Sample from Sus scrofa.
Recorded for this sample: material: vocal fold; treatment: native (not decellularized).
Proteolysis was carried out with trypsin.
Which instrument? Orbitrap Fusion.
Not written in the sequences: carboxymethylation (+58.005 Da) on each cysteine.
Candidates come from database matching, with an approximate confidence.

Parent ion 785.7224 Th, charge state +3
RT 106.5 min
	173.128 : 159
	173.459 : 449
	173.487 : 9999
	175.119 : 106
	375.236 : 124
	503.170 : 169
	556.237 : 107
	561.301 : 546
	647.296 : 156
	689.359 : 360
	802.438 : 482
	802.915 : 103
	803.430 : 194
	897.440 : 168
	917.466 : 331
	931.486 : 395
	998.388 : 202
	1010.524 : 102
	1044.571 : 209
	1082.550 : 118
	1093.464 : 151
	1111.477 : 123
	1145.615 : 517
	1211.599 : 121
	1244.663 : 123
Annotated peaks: 175.119 -> y1, 375.236 -> y3, 561.301 -> y5, 689.359 -> y6, 802.438 -> y7, 931.486 -> y8, 998.388 -> b10, 1044.571 -> y9, 1093.464 -> b11-H2O, 1111.477 -> b11, 1145.615 -> y10
Top hit: TTFGGSCSAQLVTLELQGESLR
P(correct): 0.90
Monoisotopic mass: 2354.1424 Da; Explained intensity: 21%; Bond coverage: 10 of 21; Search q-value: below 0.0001; Precursor neutral mass: 2354.145 Da; Residues whose order the peaks leave open: T1-Q10, G18-E19, S20-L21